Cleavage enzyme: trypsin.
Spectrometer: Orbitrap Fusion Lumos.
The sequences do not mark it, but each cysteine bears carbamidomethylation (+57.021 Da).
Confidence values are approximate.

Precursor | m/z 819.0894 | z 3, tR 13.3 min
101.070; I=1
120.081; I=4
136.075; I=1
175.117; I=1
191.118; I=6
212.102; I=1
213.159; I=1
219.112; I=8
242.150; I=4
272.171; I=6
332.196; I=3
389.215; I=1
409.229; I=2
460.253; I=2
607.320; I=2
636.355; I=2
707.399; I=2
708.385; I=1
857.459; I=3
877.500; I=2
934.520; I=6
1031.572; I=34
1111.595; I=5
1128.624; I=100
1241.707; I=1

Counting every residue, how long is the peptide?
The peptide is 23 residues long.

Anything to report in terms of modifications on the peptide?
No modification to report.

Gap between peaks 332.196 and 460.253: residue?
For a gap of 128.057, the match is glutamine (Q), with residue mass 128.059.

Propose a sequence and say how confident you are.
AFLQFTTGCSTLPPGGLANLHPR [confident]

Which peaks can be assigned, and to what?
1128.624 y11+
1031.572 y10+
219.112 b2+
934.520 y9+
191.118 a2+
272.171 y2+
1111.595 y11-NH3+
242.150 int LQ
120.081 imm F
332.196 b3+
707.399 y6+
409.229 y3+
607.320 b5+
877.500 y8+
636.355 y5+
460.253 b4+
175.117 y1+
389.215 int FLQ
1241.707 y12+
101.070 imm Q
212.102 int PGG

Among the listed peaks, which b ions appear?
b2, b3, b4 and b5.

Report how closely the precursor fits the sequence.
Error in ppm: -0.6 (calculated m/z 819.0899).

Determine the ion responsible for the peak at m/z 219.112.
m/z 219.112: b2+, the first 2 residues (AF), charge 1+.